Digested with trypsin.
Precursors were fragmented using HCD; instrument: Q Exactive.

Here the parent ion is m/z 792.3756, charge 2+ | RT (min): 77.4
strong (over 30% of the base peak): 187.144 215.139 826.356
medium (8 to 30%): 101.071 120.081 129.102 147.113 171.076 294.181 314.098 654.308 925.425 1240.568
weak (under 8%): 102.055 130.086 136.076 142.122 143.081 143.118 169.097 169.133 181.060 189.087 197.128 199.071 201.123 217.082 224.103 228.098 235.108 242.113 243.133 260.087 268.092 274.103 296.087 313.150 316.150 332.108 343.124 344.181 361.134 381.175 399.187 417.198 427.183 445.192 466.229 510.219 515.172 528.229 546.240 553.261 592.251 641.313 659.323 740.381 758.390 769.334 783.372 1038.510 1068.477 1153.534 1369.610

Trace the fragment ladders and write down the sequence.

Charge 2+ and m/z 792.3756 put the neutral mass of the precursor at 1582.737 Da.

We read the y series from the C-terminus, starting from water plus a proton (19.018):
y1 147.113: +128.095 = K
y2 294.181: +147.068 = F
y4 466.229: +172.048 = maybe D + G; order not shown
y5 553.261: +87.032 = S
y6 654.308: +101.047 = T
y7 769.334: +115.026 = D
y8 826.356: +57.022 = G
y9 925.425: +99.069 = V
y10 1038.510: +113.085 = L/I
y11 1153.534: +115.024 = D
y12 1240.568: +87.034 = S
y13 1369.610: +129.042 = E
Subtract the last y ion from the whole peptide (MH+): 214.13 = maybe L/I + T; order not shown

b ladder, starting at 1.007 for a proton, read from the N-terminus:
b2 215.139: +214.132 = maybe L/I + T; order not shown
b3 344.181: +129.042 = E
b5 546.240: +202.059 = maybe A + M, or D + S; order not shown
b6 659.323: +113.083 = L/I
b7 758.390: +99.067 = V

Combined: <gap 214.132>ESDLVGDTS<gap 172.048>FK. These steps give only the mass of each gap. Each L may be isoleucine.

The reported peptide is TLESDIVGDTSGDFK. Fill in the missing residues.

TL accounts for the 214.132 gap (calc. 214.132).
GD accounts for the 172.048 gap (calc. 172.048).
Peptide mass: 1582.736 Da (calculated).

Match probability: 99%
Peak labels: y1 +K = 147.113; y2 +F = 294.181; y4 +GD = 466.229; y5 +S = 553.261; y6 +T = 654.308; y7 +D = 769.334; y8 +G = 826.356; y9 +V = 925.425; y10 +I = 1038.510; y11 +D = 1153.534; y12 +S = 1240.568; y13 +E = 1369.610; b2 +TL = 215.139; b3 +E = 344.181; b5 +SD = 546.240; b6 +I = 659.323; b7 +V = 758.390; y1-H2O = 129.102; y1-NH3 = 130.086; b2-H2O = 197.128; b5-H2O = 528.229; b6-H2O = 641.313; b7-H2O = 740.381; a2 = 187.144; precursor-H2O++ = 783.372; internal TS-H2O = 171.076; internal TS = 189.087; internal ES-H2O = 199.071; internal ES = 217.082; internal LE = 243.133; internal SGD = 260.087; internal GDT = 274.103; internal ESD-H2O = 314.098; internal SDI = 316.150; internal ESD = 332.108; internal GDTS = 361.134; internal LESD = 445.192; imm. E = 102.055; imm. F = 120.081